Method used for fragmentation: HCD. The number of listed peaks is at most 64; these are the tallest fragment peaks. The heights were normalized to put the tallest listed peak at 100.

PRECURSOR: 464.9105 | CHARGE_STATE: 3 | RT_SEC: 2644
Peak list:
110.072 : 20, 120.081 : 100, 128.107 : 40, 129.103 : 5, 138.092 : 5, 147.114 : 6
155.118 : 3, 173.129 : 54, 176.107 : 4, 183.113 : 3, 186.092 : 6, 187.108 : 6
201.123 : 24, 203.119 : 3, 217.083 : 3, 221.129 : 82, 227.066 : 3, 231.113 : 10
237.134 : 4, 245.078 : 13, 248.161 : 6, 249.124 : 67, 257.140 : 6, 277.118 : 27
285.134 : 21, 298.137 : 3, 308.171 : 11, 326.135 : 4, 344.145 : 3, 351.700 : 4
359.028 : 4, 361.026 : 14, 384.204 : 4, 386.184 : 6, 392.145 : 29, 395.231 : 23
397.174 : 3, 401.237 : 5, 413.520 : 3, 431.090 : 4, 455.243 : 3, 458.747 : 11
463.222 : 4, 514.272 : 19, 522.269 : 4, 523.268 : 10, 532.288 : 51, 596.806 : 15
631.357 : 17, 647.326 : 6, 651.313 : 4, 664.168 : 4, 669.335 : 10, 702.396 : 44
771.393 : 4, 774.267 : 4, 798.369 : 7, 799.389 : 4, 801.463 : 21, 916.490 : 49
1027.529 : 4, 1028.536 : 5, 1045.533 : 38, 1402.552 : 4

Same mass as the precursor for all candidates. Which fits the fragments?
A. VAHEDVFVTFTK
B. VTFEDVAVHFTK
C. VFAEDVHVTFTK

B (VTFEDVAVHFTK).

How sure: 0.99
Peak assignments: imm H (110.072) | imm F (120.081) | y1-H2O (129.103) | y1 (147.114) | a2 (173.129) | b2-H2O (183.113) | b2 (201.123) | internal-ED-CO (217.083) | internal-TF-CO (221.129) | internal-ED-H2O (227.066) | internal-TF-H2O (231.113) | internal-VH (237.134) | internal-ED (245.078) | y2 (248.161) | internal-TF (249.124) | internal-HF-CO (257.140) | internal-FE (277.118) | internal-HF (285.134) | internal-AVH (308.171) | internal-EDV-H2O (326.135) | internal-EDV (344.145) | y6++ (351.700) | internal-VHF (384.204) | internal-HFT (386.184) | internal-FED (392.145) | y3 (395.231) | y7++ (401.237) | internal-AVHF (455.243) | y8++ (458.747) | y4-H2O (514.272) | y9++ (523.268) | y4 (532.288) | y10++ (596.806) | y5 (631.357) | y11++ (647.326) | y6 (702.396) | y7 (801.463) | y8 (916.490) | y9-H2O (1027.529) | y9-H2O 13C (1028.536) | y9 (1045.533)